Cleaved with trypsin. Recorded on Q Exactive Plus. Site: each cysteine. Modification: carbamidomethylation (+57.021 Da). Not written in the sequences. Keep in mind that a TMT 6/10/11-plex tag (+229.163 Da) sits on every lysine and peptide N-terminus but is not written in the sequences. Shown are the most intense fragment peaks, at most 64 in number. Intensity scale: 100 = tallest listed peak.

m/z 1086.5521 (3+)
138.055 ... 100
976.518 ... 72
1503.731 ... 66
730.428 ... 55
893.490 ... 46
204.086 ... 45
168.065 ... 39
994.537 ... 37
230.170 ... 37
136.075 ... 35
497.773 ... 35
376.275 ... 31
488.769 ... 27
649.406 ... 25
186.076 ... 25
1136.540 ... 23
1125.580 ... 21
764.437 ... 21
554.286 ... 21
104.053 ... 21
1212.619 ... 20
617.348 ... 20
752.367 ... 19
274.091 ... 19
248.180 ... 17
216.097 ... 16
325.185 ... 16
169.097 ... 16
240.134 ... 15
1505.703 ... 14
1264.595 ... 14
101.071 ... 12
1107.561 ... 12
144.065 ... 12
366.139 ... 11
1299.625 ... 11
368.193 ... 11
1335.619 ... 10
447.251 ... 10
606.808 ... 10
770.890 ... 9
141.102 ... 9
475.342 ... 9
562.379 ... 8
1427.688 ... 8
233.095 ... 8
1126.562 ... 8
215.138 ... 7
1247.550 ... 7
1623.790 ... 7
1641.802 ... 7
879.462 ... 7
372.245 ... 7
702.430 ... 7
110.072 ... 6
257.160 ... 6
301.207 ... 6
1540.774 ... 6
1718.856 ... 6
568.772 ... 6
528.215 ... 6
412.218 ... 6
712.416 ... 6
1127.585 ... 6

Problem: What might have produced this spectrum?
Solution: AATGSLYTMSSQLTLPAAQCPDDSSVK
Posterior probability: 99%

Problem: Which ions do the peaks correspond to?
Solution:
376.275 → y1
475.342 → y2
562.379 → y3
649.406 → y4
764.437 → y5
879.462 → y6
976.518 → y7
488.769 → y7^2+
1136.540 → y8
568.772 → y8^2+
1264.595 → y9
1335.619 → y10
1503.731 → y12
752.367 → y12^2+
301.207 → b1
372.245 → b2
617.348 → b5
730.428 → b6
893.490 → b7
994.537 → b8
1125.580 → b9
1212.619 → b10
1299.625 → b11
1427.688 → b12
1540.774 → b13
712.416 → b6-H2O
1107.561 → b9-H2O
702.430 → a6
141.102 → internal PA-CO
169.097 → internal PA
215.138 → internal LT
216.097 → internal SQ
233.095 → internal TM
240.134 → internal PAA
368.193 → internal PAAQ
101.071 → Imm-Q
104.053 → Imm-M
136.075 → Imm-Y
230.170 → intact tag

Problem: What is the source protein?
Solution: Ig-like domain-containing protein (A0A8C0Q611), residues 166 to 192; number of other genes with the same peptide: 6.